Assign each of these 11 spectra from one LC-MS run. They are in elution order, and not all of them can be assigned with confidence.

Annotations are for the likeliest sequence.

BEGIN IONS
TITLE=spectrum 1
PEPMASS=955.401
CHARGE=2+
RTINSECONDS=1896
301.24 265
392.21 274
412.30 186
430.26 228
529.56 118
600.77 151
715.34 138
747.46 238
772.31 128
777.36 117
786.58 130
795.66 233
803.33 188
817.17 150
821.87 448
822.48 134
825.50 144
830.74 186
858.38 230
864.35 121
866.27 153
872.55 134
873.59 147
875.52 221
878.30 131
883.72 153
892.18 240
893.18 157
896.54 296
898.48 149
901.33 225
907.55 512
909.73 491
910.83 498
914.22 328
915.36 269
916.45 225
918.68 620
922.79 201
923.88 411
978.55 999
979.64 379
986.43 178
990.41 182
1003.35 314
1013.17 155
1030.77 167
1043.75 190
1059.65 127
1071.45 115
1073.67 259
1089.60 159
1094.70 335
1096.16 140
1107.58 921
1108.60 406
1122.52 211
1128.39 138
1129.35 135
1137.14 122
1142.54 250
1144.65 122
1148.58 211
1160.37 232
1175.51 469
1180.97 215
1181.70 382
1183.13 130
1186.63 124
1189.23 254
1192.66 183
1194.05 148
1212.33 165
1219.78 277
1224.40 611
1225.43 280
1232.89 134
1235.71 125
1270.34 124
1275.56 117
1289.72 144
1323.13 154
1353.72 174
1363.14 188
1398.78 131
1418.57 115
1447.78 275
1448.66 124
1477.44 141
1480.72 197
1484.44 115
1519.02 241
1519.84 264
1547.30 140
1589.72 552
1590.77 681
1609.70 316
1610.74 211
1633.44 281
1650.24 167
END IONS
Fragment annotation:
| m/z | ion |
|---|---|
| 301.24 | y3 +GPK |
| 430.26 | y4 +E |
| 747.46 | y7 +FAV |
| 907.55 | y8 +C(cam) |
| 978.55 | y9 +A |
| 1107.58 | y10 +E |
| 1235.71 | y11 +K |
| 1447.78 | y13 +D(-h2o)D |
| 1589.72 | y15 +AA |
| 795.66 | y15(2+) |
| 875.52 | y16(2+) +C(cam) |
| 392.21 | b3 +C(cam)C(cam)A |
| 803.33 | b7 |
| 1003.35 | b9 +EA |
| 1480.72 | b13 |
| 1609.70 | b14 +E |
| 412.30 | y4-H2O |
| 1089.60 | y10-H2O |
| 986.43 | b9-NH3 |
| 979.64 | y9 13C |
| 1108.60 | y10 13C |
| 1448.66 | y13 13C |
| 1590.77 | y15 13C |
| 1610.74 | b14 13C |
Rank 1: C(cam)C(cam)AAD(-h2o)DKEAC(cam)FAVEGPK [tentative, 40%]; else C(cam)C(cam)AADD(-h2o)KEAC(cam)FAVEGPK [tentative, 40%]
Positional isomers that this scan does not fully resolve.
From protein: Albumin (ALB, P02769)

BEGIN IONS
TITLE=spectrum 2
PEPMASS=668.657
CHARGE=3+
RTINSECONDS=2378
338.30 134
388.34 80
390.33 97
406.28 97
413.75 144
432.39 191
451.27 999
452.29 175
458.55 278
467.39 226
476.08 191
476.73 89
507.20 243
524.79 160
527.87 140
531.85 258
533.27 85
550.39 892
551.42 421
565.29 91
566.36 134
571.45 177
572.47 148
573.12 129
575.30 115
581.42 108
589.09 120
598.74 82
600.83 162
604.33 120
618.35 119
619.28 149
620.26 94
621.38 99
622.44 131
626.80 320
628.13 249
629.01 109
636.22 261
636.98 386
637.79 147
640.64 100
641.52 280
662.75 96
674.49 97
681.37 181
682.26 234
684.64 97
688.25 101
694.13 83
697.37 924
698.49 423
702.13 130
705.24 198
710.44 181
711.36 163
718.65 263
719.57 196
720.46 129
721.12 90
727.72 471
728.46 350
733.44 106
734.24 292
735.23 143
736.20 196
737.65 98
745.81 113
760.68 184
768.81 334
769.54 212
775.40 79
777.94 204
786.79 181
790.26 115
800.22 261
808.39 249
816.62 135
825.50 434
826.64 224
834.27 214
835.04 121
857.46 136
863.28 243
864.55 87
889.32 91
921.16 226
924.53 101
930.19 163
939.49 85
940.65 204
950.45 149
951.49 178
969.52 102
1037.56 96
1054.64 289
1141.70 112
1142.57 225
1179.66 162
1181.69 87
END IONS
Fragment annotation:
| m/z | ion |
|---|---|
| 338.30 | y2 +YR |
| 451.27 | y3 +L |
| 550.39 | y4 +V |
| 697.37 | y5 +F |
| 825.50 | y6 +Q |
| 1054.64 | y8 +NN(deam) |
| 527.87 | y8(2+) |
| 571.45 | y9(2+) +S |
| 406.28 | b3 +KYN |
| 621.38 | b5 +SQ |
| 432.39 | b7(2+) +NQ |
| 950.45 | b8 +S |
| 727.72 | b12(2+) |
| 604.33 | b5-NH3 |
| 452.29 | y3 13C |
| 551.42 | y4 13C |
| 698.49 | y5 13C |
| 826.64 | y6 13C |
Rank 1: KYNSQNQSNN(deam)QFVLYR [tentative, 55%]; else KYNSQNQSN(deam)NQFVLYR [speculative, 35%]
Positional isomers that this scan does not fully resolve.
From protein: Kininogen-1 (KNG1, P01042)

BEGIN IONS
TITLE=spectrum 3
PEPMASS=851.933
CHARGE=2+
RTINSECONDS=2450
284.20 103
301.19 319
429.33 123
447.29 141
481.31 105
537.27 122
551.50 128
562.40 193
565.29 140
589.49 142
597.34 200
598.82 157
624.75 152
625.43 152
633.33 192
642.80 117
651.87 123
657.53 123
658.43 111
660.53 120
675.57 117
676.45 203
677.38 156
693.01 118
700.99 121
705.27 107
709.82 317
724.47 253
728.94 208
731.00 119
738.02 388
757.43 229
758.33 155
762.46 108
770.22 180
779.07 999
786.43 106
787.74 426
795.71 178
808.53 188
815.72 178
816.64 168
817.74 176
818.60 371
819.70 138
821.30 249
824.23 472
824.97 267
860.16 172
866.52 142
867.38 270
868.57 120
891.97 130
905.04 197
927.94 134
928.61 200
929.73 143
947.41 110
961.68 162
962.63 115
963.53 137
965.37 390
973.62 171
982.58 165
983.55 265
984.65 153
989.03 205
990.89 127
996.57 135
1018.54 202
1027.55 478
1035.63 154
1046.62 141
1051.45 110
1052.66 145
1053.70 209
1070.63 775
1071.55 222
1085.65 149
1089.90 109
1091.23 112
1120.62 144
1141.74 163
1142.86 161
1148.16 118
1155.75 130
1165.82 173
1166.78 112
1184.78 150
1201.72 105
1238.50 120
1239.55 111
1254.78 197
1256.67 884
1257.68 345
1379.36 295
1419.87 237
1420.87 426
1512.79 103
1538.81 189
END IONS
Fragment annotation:
| m/z | ion |
|---|---|
| 284.20 | y2 +HK |
| 447.29 | y3 +Y |
| 562.40 | y4 +N(deam) |
| 676.45 | y5 +N |
| 983.55 | y8 +HAV |
| 1070.63 | y9 +S |
| 1254.78 | y11 +AL |
| 709.82 | y12(2+) +Y |
| 633.33 | b6 |
| 928.61 | b9 +SHA |
| 1027.55 | b10 +V |
| 1141.74 | b11 +N |
| 1256.67 | b12 +N(deam) |
| 1419.87 | b13 +Y |
| 779.07 | b14(2+) +H |
| 1538.81 | b14-H2O |
| 429.33 | y3-H2O or b8(2+) |
| 929.73 | b9 13C |
| 984.65 | y8 13C |
| 1071.55 | y9 13C |
| 1257.68 | b12 13C |
Rank 1: ATLYALSHAVNN(deam)YHK [firm, 98%]
Modifications: deamidation on N12
Molecular formula: C77H115N21O23
Bond coverage: 10 of 14
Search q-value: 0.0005
From protein: Apolipoprotein B-100 (APOB, P04114)
Order taken from the database: A1-L3, A5-L6, H8-A9

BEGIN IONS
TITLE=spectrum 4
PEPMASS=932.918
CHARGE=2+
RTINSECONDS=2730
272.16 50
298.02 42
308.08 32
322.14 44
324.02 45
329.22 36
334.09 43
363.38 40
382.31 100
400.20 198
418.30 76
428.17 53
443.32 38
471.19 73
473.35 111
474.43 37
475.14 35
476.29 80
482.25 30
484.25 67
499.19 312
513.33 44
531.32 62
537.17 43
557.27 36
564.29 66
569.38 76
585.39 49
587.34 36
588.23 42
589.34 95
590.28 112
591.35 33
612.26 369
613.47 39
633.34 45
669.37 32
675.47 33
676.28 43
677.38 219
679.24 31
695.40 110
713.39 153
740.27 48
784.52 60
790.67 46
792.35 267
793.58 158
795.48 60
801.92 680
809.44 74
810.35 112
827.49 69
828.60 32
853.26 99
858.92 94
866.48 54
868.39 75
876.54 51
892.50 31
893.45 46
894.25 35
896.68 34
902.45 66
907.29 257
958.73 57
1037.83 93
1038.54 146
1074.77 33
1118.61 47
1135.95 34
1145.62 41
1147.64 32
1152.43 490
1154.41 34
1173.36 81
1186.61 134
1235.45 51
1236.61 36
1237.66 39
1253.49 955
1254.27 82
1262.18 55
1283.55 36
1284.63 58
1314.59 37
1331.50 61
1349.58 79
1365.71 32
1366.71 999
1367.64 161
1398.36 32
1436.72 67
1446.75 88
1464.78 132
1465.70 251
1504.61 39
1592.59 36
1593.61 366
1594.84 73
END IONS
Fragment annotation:
| m/z | ion |
|---|---|
| 272.16 | y2 +PR |
| 564.29 | y4 +YE |
| 679.24 | y5 +N(deam) |
| 907.29 | y7 +NN |
| 1038.54 | y8 +M |
| 1152.43 | y9 +N |
| 1253.49 | y10 +T |
| 1366.71 | y11 +I |
| 1465.70 | y12 +V |
| 801.92 | y13(2+) +H |
| 400.20 | b3 +FDH |
| 499.19 | b4 +V |
| 612.26 | b5 +I |
| 713.39 | b6 +T |
| 827.49 | b7 +N |
| 1186.61 | b10 +MNN |
| 1464.78 | b12 +N(deam)Y |
| 1593.61 | b13 +E |
| 1235.45 | y10-H2O |
| 1349.58 | y11-NH3 |
| 382.31 | b3-H2O |
| 695.40 | b6-H2O |
| 809.44 | b7-H2O |
| 810.35 | b7-NH3 |
| 1283.55 | b11-H2O |
| 1284.63 | b11-NH3 |
| 1446.75 | b12-H2O |
| 471.19 | a4 |
| 828.60 | b7 13C |
| 1367.64 | y11 13C |
Rank 1: FDHVITNMNNN(deam)YEPR [good, 95%]
Modifications: deamidation on N11
Molecular formula: C80H117N23O27S
Bond coverage: 11 of 14
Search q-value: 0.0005
From protein: Complement C1q subcomponent subunit B (C1QB, P02746)
Order taken from the database: F1-D2, P14-R15

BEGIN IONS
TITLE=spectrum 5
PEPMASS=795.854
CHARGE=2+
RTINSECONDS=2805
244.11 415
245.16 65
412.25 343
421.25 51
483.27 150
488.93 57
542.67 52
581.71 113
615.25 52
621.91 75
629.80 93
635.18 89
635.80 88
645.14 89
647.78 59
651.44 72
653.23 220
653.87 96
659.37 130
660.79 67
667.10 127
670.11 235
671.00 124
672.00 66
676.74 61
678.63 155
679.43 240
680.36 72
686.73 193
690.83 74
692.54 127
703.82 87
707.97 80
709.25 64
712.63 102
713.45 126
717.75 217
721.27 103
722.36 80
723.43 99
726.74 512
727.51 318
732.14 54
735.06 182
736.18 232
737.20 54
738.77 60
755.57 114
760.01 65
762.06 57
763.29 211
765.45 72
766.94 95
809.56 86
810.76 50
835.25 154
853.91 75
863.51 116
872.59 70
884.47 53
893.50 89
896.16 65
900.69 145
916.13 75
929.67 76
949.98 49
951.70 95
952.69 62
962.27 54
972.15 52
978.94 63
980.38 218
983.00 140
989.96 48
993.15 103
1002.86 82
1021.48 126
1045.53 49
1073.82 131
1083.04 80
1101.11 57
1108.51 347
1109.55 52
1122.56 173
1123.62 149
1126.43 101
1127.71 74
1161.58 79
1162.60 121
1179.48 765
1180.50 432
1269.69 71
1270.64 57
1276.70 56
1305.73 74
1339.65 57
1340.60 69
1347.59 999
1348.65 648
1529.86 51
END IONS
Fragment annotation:
| m/z | ion |
|---|---|
| 244.11 | y2 +PQ |
| 412.25 | y4 +PA |
| 483.27 | y5 +A |
| 893.50 | y8 +HWS |
| 980.38 | y9 +S |
| 835.25 | b7 |
| 1021.48 | b8 +W |
| 1108.51 | b9 +S |
| 1179.48 | b10 +A |
| 1347.59 | b12 +PA |
| 1161.58 | b10-H2O |
| 1109.55 | b9 13C |
| 1180.50 | b10 13C |
| 1348.65 | b12 13C |
Rank 1: LSC(cam)SYSHWSAPAPQ [firm, 99%]
Modifications: carbamidomethylation on C3
Molecular formula: C70H99N19O22S
Bond coverage: 7 of 13
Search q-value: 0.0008
From protein: C4b-binding protein alpha chain (C4BPA, P04003)
Termini: one end was not made by the enzyme
Order taken from the database: L1-Y5, P11-A12, P13-Q14

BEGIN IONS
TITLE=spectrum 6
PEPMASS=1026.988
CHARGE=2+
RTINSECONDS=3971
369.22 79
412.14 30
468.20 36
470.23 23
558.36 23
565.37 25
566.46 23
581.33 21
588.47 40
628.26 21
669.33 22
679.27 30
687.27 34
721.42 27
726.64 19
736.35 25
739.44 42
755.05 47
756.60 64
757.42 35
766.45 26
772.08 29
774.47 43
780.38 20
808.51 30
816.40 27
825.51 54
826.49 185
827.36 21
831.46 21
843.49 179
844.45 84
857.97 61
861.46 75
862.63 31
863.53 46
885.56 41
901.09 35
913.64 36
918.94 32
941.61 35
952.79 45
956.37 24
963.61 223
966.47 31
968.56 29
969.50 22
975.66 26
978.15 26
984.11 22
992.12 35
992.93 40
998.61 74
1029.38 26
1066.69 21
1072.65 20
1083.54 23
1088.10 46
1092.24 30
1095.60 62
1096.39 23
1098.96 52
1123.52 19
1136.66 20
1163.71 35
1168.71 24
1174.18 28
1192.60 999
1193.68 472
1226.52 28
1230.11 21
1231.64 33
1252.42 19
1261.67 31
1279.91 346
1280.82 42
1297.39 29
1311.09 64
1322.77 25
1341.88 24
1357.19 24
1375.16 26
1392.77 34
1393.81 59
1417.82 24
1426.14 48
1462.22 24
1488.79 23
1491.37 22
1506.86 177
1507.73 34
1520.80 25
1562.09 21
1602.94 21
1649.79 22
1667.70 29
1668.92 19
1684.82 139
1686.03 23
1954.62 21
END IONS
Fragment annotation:
| m/z | ion |
|---|---|
| 369.22 | y3 +PD(-h2o)R |
| 468.20 | y4 +V |
| 628.26 | y5 +C(cam) |
| 885.56 | y7 +EQ |
| 998.61 | y8 +L |
| 1095.60 | y9 +P |
| 1192.60 | y10 +P |
| 1279.91 | y11 +S |
| 1392.77 | y12 +L |
| 1506.86 | y13 +N |
| 774.47 | b8 |
| 861.46 | b9 +S |
| 1168.71 | b12 +PPL |
| 1684.82 | b16 |
| 739.44 | y6-NH3 |
| 1261.67 | y11-H2O |
| 1488.79 | y13-H2O |
| 843.49 | b9-H2O |
| 941.61 | b10-NH3 |
| 862.63 | b9 13C |
| 1193.68 | y10 13C |
| 1507.73 | y13 13C |
Rank 1: SEGSSVNLSPPLEQC(cam)VPD(-h2o)R [good, 85%]
Modifications: carbamidomethylation on C15 and dehydration on D18
Molecular formula: C85H137N25O32S
Bond coverage: 10 of 18
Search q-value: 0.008
From protein: Prothrombin (F2, P00734)
Order taken from the database: S1-V6, E13-Q14, P17-R19

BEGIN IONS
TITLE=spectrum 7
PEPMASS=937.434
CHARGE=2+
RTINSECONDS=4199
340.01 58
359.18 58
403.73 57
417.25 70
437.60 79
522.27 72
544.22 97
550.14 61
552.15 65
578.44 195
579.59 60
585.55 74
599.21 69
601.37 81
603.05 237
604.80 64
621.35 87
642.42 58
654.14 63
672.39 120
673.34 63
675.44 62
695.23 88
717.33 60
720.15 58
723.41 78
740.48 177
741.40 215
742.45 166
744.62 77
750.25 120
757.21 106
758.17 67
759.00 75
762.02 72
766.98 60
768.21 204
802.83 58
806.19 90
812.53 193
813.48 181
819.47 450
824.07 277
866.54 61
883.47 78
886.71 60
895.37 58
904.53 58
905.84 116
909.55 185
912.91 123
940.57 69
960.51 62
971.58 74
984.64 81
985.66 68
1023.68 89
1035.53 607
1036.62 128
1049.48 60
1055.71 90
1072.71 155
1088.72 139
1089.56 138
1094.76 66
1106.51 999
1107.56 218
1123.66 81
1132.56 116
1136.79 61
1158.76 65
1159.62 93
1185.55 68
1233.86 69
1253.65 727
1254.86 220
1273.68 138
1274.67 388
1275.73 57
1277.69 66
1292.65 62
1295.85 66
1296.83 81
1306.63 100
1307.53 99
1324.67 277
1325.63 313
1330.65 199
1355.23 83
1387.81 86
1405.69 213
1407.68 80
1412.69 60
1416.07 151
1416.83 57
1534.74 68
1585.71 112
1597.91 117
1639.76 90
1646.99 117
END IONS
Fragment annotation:
| m/z | ion |
|---|---|
| 544.22 | y6 |
| 672.39 | y7 +Q |
| 819.47 | y8 +F |
| 1035.53 | y10 +TD |
| 1106.51 | y11 +A |
| 1253.65 | y12 +F |
| 1324.67 | y13 +A |
| 1597.91 | y16 +GSE |
| 621.35 | b6 |
| 940.57 | b9 +FAT |
| 1330.65 | b12 +DFQ |
| 1585.71 | b15 +D(-h2o)SA |
| 1306.63 | y13-H2O |
| 1639.76 | b16-NH3 |
| 522.27 | a5 |
| 740.48 | a7 |
| 673.34 | y7 13C |
| 1036.62 | y10 13C |
| 1107.56 | y11 13C |
| 1307.53 | y13-H2O 13C |
Rank 1: LYGSEAFATDFQD(-h2o)SAAAK [tentative, 50%]; else LYGSEAFATDFQDS(-h2o)AAAK [speculative, 35%]
Positional isomers that this scan does not fully resolve.
From protein: Alpha-1-antichymotrypsin (SERPINA3, P01011)

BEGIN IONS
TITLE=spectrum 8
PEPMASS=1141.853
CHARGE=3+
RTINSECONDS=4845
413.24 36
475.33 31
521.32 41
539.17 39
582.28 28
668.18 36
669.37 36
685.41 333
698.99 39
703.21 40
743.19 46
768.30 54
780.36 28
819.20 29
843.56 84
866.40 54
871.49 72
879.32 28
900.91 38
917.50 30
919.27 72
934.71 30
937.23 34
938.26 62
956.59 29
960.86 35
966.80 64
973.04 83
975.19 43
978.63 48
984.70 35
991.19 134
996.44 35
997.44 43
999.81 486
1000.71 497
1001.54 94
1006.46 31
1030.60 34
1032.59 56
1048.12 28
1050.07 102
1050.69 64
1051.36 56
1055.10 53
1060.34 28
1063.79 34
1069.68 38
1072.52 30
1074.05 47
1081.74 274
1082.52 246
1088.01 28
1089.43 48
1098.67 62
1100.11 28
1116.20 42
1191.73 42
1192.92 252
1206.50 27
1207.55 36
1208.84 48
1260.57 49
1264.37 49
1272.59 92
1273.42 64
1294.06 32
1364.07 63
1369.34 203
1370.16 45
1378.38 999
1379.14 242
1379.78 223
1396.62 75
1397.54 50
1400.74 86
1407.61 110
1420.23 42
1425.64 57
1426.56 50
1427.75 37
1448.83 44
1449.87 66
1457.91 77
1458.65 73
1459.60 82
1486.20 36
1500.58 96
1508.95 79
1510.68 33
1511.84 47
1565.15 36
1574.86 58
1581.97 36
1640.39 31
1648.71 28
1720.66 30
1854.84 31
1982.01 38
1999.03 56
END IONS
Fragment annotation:
| m/z | ion |
|---|---|
| 1032.59 | y10 |
| 1260.57 | y12 +Q(deam)V |
| 1511.84 | y14 +NH |
| 843.56 | y16(2+) +SS |
| 900.91 | y17(2+) +D |
| 1999.03 | y19 +PT |
| 999.81 | y19(2+) |
| 1100.11 | y21(2+) +SI |
| 1272.59 | y24(2+) +C(cam)PS |
| 1378.38 | y26(2+) +PD |
| 1050.07 | y29(3+) +MTC(cam) |
| 1425.64 | b12 |
| 991.19 | y19-H2O(2+) |
| 1369.34 | y26-H2O(2+) |
| 1207.55 | b10-H2O |
| 1407.61 | b12-H2O |
| 1379.78 | b25-H2O(2+) or y13-H2O |
| 1426.56 | b12 13C |
Rank 1: IYMTC(cam)PDC(cam)PSSIPTDSSNHQ(deam)VLEAATESLAK [tentative, 60%]; else IYMTC(cam)PDC(cam)PSSIPTDSSN(deam)HQVLEAATESLAK [speculative, 30%]
Positional isomers that this scan does not fully resolve.
From protein: Fetuin-B (FETUB, Q9UGM5)

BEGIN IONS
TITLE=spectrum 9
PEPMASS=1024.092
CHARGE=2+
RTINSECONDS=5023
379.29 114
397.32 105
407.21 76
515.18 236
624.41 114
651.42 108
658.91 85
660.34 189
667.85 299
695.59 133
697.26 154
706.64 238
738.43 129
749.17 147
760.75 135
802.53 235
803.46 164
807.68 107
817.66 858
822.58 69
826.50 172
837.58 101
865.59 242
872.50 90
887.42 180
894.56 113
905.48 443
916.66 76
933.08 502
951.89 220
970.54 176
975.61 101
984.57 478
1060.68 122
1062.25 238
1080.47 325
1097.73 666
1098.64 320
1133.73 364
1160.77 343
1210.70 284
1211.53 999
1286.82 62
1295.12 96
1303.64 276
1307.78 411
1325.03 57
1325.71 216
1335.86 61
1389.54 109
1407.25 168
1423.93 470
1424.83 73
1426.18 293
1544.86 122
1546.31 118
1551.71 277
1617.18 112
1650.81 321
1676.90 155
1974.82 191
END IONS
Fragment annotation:
| m/z | ion |
|---|---|
| 887.42 | y7 |
| 1097.73 | y9 +PI |
| 1210.70 | y10 +L |
| 1325.03 | y11 +N |
| 1423.93 | y12 +V |
| 1650.81 | y14 +QV |
| 975.61 | y17(2+) +SVL |
| 397.32 | b4 |
| 624.41 | b6 +QV |
| 837.58 | b8 +VN |
| 1160.77 | b11 +LPI |
| 1544.86 | b14 +VER |
| 1307.78 | y11-NH3 |
| 379.29 | b4-H2O |
| 706.64 | b7-NH3 |
| 695.59 | a7 |
| 1098.64 | y9 13C |
| 1424.83 | y12 13C |
Rank 1: PSVLQVVNLPIVERPVC(cam)K [good, 85%]; else PSVLQVVNLPLVERPVC(cam)K [speculative, 15%]
Mass alone cannot separate the I and L versions.
Modifications: carbamidomethylation on C17
Molecular formula: C92H159N25O25S
Bond coverage: 8 of 17
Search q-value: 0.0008
Termini: one end was not made by the enzyme
Order taken from the database: S2-L4, Q5-V6, P10-I11, V12-R14, P15-K18

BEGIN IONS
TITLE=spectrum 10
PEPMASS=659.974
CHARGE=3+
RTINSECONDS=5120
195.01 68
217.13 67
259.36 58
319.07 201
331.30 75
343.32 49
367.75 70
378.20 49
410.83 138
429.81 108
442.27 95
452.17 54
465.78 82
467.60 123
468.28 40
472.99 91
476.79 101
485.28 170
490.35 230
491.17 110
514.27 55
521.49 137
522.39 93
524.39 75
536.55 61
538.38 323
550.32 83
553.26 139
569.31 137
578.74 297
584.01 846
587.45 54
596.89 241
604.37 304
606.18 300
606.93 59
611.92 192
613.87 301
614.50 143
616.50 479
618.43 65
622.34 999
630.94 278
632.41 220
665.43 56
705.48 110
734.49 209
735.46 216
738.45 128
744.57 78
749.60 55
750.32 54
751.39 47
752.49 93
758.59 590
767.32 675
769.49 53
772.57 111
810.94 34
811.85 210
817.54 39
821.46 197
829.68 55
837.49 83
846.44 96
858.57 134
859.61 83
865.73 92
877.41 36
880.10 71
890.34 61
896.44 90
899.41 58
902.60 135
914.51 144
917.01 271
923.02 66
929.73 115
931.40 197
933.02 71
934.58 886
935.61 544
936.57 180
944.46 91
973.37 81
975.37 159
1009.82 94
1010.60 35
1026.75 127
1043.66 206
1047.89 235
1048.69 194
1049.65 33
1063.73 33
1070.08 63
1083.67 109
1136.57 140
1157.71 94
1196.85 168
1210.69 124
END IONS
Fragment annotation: none
Rank 1: unassigned

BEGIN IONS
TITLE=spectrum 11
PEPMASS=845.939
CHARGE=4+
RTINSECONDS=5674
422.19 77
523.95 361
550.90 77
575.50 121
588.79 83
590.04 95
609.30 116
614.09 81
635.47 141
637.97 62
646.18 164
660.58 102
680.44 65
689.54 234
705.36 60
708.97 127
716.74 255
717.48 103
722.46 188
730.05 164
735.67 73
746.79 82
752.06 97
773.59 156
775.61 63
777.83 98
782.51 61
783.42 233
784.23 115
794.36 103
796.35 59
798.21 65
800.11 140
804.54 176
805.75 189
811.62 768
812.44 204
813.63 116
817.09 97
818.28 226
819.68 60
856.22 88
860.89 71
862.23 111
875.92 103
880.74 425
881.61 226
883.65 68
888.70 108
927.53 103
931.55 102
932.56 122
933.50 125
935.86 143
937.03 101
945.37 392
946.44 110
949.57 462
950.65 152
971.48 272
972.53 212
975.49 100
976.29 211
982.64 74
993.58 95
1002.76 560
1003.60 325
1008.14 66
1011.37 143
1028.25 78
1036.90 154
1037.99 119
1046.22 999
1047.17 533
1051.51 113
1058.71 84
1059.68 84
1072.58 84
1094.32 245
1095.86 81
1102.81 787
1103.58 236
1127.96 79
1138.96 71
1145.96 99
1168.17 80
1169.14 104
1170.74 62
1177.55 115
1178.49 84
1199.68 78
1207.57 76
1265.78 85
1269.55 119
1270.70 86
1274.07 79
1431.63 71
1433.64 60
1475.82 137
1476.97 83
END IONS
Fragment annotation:
| m/z | ion |
|---|---|
| 660.58 | y6 |
| 775.61 | y7 +D |
| 971.48 | y9 +PV |
| 1431.63 | y13 |
| 880.74 | y16(2+) +TNI |
| 945.37 | y17(2+) +E |
| 1002.76 | y18(2+) +D |
| 1046.22 | y19(2+) +S |
| 1102.81 | y20(2+) +L |
| 735.67 | y20(3+) |
| 1168.17 | y21(2+) +M |
| 609.30 | b6 |
| 722.46 | b7 +I |
| 949.57 | b9 +IN |
| 523.95 | b10(2+) +P |
| 1177.55 | b11 +M |
| 862.23 | b16(2+) |
| 975.49 | b18(2+) +NI |
| 1207.57 | y22-H2O(2+) |
| 422.19 | b4-NH3 |
| 705.36 | b7-NH3 |
| 931.55 | b9-H2O |
| 932.56 | b9-NH3 |
| 1475.82 | b14-NH3 |
| 811.62 | b15(2+) or y22(3+) |
| 950.65 | b9 13C |
| 972.53 | y9 13C |
| 1178.49 | b11 13C |
| 1476.97 | b14-NH3 13C |
Rank 1: VPNQGIIINPMLSDETNIC(cam)N(deam)GKPVDGLTTLR [speculative, 35%]

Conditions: In terms of species, the sample is from Homo sapiens. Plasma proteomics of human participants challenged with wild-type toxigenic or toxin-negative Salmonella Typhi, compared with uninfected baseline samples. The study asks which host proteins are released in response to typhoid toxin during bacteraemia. The sample: material: blood plasma, immunodepleted of 14 abundant proteins. Protease: trypsin. Tandem mass spectra were obtained on LTQ Orbitrap Elite by means of CID fragmentation. Low-resolution MS/MS; allow 0.5 m/z on fragment masses.